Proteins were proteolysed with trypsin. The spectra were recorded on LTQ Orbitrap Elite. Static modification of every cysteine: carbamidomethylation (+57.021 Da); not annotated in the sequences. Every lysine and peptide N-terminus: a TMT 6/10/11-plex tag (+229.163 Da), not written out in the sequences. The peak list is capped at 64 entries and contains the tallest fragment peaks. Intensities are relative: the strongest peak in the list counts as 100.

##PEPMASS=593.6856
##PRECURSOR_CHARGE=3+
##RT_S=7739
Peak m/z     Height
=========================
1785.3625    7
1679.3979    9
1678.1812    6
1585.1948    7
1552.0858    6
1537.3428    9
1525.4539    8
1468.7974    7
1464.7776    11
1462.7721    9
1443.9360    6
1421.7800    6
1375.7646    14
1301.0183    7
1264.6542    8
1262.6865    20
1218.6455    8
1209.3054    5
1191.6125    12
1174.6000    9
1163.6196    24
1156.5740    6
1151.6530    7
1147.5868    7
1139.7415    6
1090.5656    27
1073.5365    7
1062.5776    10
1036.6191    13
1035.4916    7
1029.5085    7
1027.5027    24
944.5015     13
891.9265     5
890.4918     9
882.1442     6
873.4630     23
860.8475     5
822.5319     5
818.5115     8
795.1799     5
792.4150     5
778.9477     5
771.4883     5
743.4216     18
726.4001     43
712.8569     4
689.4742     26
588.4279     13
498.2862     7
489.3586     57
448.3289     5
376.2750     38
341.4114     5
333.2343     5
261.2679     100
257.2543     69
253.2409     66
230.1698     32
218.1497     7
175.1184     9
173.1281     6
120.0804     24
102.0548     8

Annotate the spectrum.
y1 +K at 376.28; y2 +L at 489.36; y3 +V at 588.43; y4 +T at 689.47; y5 +E at 818.51; y7 +FA at 1036.62; y8 +D at 1151.65; b4 at 743.42; b5 +F at 890.49; b7 +AE at 1090.57; b8 +T at 1191.61; b2-NH3 at 498.29; b4-NH3 at 726.40; b5-NH3 at 873.46; b6-NH3 at 944.50; b7-NH3 at 1073.54; b8-NH3 at 1174.60; a7 at 1062.58; a8 at 1163.62; immonium E at 102.05; immonium F at 120.08; cleaved tag at 230.17

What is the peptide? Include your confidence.
ERIDFAETVLK
P(correct): 0.95

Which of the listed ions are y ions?
y1, y2, y3, y4, y5, y7 and y8.

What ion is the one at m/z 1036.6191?
For m/z 1036.6191, the assignment is y7: the last 7 residues (FAETVLK), charge 1+.